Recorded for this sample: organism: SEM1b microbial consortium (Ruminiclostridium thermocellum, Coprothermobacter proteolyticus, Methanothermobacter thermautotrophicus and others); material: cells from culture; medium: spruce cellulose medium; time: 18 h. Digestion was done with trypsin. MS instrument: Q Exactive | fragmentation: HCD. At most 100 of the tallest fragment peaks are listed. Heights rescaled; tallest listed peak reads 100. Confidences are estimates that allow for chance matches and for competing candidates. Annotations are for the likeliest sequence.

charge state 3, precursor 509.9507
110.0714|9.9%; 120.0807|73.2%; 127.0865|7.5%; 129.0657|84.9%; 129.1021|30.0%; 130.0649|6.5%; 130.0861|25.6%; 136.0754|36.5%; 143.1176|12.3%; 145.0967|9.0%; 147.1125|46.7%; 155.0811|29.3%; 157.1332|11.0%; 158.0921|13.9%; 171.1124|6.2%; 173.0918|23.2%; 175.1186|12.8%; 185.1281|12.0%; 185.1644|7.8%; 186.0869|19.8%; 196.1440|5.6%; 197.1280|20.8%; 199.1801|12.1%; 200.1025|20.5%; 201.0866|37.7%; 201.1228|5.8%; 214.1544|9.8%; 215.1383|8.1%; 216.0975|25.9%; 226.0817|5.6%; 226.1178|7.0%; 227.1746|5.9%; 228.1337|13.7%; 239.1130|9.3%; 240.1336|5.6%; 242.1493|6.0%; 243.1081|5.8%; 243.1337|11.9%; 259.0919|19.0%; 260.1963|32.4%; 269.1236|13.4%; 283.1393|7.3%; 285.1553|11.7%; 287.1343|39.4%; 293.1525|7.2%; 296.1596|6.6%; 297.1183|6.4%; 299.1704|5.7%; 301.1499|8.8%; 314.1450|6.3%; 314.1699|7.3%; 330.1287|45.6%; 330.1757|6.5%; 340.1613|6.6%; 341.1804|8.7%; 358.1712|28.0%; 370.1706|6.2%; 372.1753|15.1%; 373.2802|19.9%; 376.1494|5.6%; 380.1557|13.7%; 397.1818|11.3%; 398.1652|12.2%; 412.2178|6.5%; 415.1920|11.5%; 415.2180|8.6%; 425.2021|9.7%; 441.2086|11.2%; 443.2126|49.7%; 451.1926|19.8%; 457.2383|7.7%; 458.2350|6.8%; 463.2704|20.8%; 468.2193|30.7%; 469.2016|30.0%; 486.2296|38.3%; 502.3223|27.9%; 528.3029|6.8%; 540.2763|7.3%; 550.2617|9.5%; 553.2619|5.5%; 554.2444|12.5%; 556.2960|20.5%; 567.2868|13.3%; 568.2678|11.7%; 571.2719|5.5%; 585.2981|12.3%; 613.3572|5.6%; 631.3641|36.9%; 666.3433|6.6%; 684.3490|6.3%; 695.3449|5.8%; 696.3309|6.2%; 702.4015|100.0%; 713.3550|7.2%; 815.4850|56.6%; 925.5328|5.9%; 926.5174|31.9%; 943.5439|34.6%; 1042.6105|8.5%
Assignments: y1 (147.1125); y2 (260.1963); y3 (373.2802); y4 (502.3223); y5 (631.3641); y6 (702.4015); y7 (815.4850); y8 (943.5439); y9 (1042.6105); b2 (129.0657); b3 (200.1025); b4 (301.1499); b5 (415.1920); b6 (486.2296); b7 (585.2981); b8 (713.3550); y1-H2O (129.1021); y1-NH3 (130.0861); y5-H2O (613.3572); y8-H2O (925.5328); y8-NH3 (926.5174); y8-H2O++ (463.2704); b4-H2O (283.1393); b5-H2O (397.1818); b5-NH3 (398.1652); b6-H2O (468.2193); b6-NH3 (469.2016); b7-H2O (567.2868); b7-NH3 (568.2678); b8-H2O (695.3449); b8-NH3 (696.3309); a6 (458.2350); internal AV-CO (143.1176); internal AT-CO (145.0967); internal AT-H2O (155.0811); internal IA-CO (157.1332); internal NA-CO (158.0921); internal AV (171.1124); internal AT (173.0918); internal IA (185.1281); internal NA (186.0869); internal LI-CO (199.1801); internal AE (201.0866); internal QI-CO (214.1544); internal EL-CO (215.1383); internal TN (216.0975); internal LI (227.1746); internal VQ (228.1337); internal QI (242.1493); internal EL (243.1337); internal EE (259.0919); internal ATN-H2O (269.1236); internal NAV (285.1553); internal ATN (287.1343); internal IAE-H2O (296.1596); internal AVQ (299.1704); internal IAE (314.1699); internal AEE (330.1287); internal AATN (358.1712); internal EEL (372.1753); internal IAEE (443.2126)
Plausible peptides:
#1 GAATNAVQIAEELIK | 0.99
Calculated monoisotopic mass: 1526.8304 Da; Backbone bonds with an ion: 13 of 14; Organism: Acetivibrio thermocellus; Observed mass: 1526.830 Da; Order not shown by the fragments: G1-A2